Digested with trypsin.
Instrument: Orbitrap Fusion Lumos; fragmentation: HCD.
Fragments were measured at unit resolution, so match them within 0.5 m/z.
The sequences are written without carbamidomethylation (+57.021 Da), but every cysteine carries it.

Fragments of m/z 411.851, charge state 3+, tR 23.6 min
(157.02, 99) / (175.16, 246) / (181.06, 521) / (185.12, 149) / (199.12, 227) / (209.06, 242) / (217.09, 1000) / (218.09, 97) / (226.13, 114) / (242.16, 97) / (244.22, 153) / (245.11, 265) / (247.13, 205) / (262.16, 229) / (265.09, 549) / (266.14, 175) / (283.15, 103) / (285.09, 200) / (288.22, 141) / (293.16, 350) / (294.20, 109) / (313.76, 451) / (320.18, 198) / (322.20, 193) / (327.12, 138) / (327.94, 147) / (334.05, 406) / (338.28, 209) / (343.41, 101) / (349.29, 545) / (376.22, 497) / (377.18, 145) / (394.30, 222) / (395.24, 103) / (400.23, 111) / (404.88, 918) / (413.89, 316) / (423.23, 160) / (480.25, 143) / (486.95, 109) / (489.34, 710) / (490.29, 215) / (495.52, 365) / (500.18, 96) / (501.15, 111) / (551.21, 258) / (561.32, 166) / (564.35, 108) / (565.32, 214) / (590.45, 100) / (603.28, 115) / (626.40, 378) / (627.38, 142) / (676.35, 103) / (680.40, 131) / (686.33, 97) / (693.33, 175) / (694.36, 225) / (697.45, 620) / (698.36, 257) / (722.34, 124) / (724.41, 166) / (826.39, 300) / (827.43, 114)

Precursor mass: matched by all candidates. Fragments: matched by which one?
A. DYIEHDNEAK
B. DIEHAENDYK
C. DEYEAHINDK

Option C. Matched b and y fragment ions: 2 for A, 3 for B and 12 for C.

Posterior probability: 99%
Matched peaks: 217.09 -> a2, 262.16 -> y2, 313.76 -> y5(2+), 349.29 -> y6(2+), 376.22 -> y3, 377.18 -> y3 13C, 413.89 -> y7(2+), 489.34 -> y4, 490.29 -> y4 13C, 495.52 -> y8(2+), 626.40 -> y5, 627.38 -> y5 13C, 697.45 -> y6, 698.36 -> y6 13C, 826.39 -> y7, 827.43 -> y7 13C